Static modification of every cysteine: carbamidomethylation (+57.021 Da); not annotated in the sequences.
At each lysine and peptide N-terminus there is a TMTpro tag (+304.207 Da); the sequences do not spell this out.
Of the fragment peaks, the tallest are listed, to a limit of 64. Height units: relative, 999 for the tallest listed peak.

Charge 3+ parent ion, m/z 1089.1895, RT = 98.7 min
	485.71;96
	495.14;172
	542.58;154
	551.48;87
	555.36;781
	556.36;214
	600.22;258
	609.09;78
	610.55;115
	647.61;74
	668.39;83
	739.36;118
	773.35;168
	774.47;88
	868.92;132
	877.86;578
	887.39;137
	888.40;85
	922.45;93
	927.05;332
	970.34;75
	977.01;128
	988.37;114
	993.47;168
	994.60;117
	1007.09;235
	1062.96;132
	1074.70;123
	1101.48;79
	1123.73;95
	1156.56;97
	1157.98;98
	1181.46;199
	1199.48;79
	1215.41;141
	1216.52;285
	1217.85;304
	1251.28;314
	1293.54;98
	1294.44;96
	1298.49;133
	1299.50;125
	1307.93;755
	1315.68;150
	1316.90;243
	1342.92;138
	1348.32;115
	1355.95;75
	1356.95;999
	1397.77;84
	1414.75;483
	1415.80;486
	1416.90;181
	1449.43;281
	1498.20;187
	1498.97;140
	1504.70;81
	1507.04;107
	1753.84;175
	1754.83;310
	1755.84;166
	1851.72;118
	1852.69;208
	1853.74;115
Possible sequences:
1. TFGYNTIDVVPAYEHYANS(+79.97)ALPGEPR (0.99)
Modified residues: phosphorylation on S19
Elemental formula: C139[13C]7H215N34[15N]2O47P
Precursor mass error: +0.4 ppm
Explained intensity: 56%
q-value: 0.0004
Source protein: Solute carrier family 12 member 3 (Slc12a3, P59158)
Order taken from the database: T1-F2, G3-Y4, A12-A17, N18-S19, P22-R26
Labelled peaks: 551.48: b7^2 | 555.36: y5 | 556.36: y5 13C | 609.09: b8^2 | 647.61: y12-H3PO4^2 | 668.39: y6 | 739.36: y7 | 773.35: b4 | 774.47: b4 13C | 868.92: y15-H2O^2 | 877.86: y15^2 | 887.39: b5 | 888.40: b5 13C | 922.45: y9-H3PO4 | 970.34: b6-H2O | 988.37: b6 | 993.47: y10-H3PO4 | 994.60: y10-H3PO4 13C | 1101.48: b7 | 1123.73: b17^2 | 1156.56: y11-H3PO4 | 1199.48: b8-NH3 | 1215.41: b19-H3PO4^2 | 1216.52: b8 | 1293.54: y12-H3PO4 | 1294.44: y12-H3PO4 13C | 1315.68: b9 | 1356.95: y24^2 | 1397.77: b10-NH3 | 1414.75: b10 | 1415.80: b10 13C | 1753.84: y16-H3PO4 | 1754.83: y15 | 1755.84: y15 13C | 1851.72: y16

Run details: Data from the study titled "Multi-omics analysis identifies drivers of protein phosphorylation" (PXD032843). Species of origin: Mus musculus. Sample details: strain: Collaborative Cross strains (mixed in multiplex); material: kidney; treatment: fasted 6 hours; extract: Fe-NTA phosphopeptide enrichment; multiplexed samples: male and female mice of 58 Collaborative Cross strains plus pooled reference. Digestion: trypsin. Peptide fragmentation: CID. The fragment scans are low resolution (about ±0.5 m/z).